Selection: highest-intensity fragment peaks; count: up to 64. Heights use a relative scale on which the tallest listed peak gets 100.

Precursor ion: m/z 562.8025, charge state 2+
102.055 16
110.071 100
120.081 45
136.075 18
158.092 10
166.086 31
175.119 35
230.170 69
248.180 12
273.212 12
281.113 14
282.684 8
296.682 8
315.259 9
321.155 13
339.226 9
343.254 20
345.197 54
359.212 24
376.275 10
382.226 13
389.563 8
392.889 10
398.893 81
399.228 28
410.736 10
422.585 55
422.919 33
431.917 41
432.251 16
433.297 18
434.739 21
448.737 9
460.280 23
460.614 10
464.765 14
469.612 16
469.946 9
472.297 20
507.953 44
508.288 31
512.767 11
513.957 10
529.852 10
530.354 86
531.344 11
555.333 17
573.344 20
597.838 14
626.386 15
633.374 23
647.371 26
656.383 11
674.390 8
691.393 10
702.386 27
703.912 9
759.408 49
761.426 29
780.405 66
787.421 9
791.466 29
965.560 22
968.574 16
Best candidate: (tmt)-DPLTMYR
Confidence in the match: 0.95
PTMs: a TMT 6/10/11-plex tag on the N-terminus; Formula: C47[13C]4H82N11[15N]O14S; Calculated mass: 1123.5899 Da; Error: +0.5 ppm; Matched intensity: 19%; Cleavages seen: 5 of 6; Order taken from the database: P2-L3
Identified fragments:
230.170: whole tag
780.405: y6
345.197: b1
175.119: y1
136.075: Imm-Y
555.333: b3
321.155: y2-NH3
656.383: b4
158.092: y1-NH3
787.421: b5

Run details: Origin (species): Oceanidesulfovibrio marinus. Sample conditions: run type: fraction series; strain: CS1; material: cells. The proteins had been digested by trypsin. Instrument: Q Exactive Plus, HCD.